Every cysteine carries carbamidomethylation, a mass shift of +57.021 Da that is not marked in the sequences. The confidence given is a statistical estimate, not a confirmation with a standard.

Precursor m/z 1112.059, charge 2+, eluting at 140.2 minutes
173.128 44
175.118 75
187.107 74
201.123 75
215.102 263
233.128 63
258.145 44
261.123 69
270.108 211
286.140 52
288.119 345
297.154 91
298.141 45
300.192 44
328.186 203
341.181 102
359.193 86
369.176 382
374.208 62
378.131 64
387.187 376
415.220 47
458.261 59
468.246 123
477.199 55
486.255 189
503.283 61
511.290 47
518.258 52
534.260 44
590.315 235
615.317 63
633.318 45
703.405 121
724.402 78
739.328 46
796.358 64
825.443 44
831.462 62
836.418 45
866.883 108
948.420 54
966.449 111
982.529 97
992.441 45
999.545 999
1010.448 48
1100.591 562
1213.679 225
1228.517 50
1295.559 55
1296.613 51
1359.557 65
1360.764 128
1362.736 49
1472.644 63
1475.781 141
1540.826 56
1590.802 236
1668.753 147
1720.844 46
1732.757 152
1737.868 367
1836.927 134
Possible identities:
1) ADTVVFDDFLTPAQISNLEK - 99%
Chemical formula: C100H155N23O34; Calculated mass: 2222.1107 Da; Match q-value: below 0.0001; Source protein: GTPase HflX (hflX, O67743); Location: 70-89; Species: Aquifex aeolicus; Neutral mass: 2222.103 Da; Order not shown by the fragments: A1-T3, D8-F9, P12-A13, N17-K20
Fragment ions:
173.128 44 int TV-CO
175.118 75 unassigned
187.107 74 unassigned
201.123 75 int TV
215.102 263 unassigned
233.128 63 unassigned
258.145 44 y2-H2O+
261.123 69 unassigned
270.108 211 b3-H2O+
286.140 52 unassigned
288.119 345 b3+
297.154 91 int PAQ
298.141 45 unassigned
300.192 44 int TVV
328.186 203 unassigned
341.181 102 unassigned
359.193 86 a4+
369.176 382 b4-H2O+
374.208 62 unassigned
378.131 64 int FDD
387.187 376 b4+
415.220 47 int DTVV
458.261 59 a5+
468.246 123 b5-H2O+
477.199 55 int VFDD
486.255 189 b5+
503.283 61 y4+
511.290 47 unassigned
518.258 52 unassigned
534.260 44 unassigned
590.315 235 y5+
615.317 63 b6-H2O+
633.318 45 b6+
703.405 121 y6+
724.402 78 unassigned
739.328 46 unassigned
796.358 64 unassigned
825.443 44 unassigned
831.462 62 y7+
836.418 45 unassigned
866.883 108 unassigned
948.420 54 unassigned
966.449 111 unassigned
982.529 97 y9-NH3+
992.441 45 b9-H2O+
999.545 999 y9+
1010.448 48 b9+
1100.591 562 y10+
1213.679 225 y11+
1228.517 50 unassigned
1295.559 55 unassigned
1296.613 51 unassigned
1359.557 65 unassigned
1360.764 128 unassigned
1362.736 49 unassigned
1472.644 63 unassigned
1475.781 141 y13+
1540.826 56 unassigned
1590.802 236 y14+
1668.753 147 unassigned
1720.844 46 b16+
1732.757 152 unassigned
1737.868 367 y15+
1836.927 134 y16+

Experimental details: Organism of origin: Aquifex aeolicus. Shotgun proteomic profiling of the chemolithoautotrophic hyperthermophile Aquifex aeolicus grown on hydrogen, thiosulfate and CO2, to check which carbon fixation enzymes (reverse TCA cycle, putative Wood-Ljungdahl-like pathway) are produced. These two runs are duplicate total-protein extracts prepared with the S-Trap method; there is no experimental contrast. Experimental condition: strain: VF5; material: cells; medium: SME mineral medium with thiosulfate under H2/CO2; time: late exponential phase; extract: total protein extract (5% SDS), S-Trap digestion. Enzyme: trypsin. Fragmentation: HCD; instrument: Q Exactive.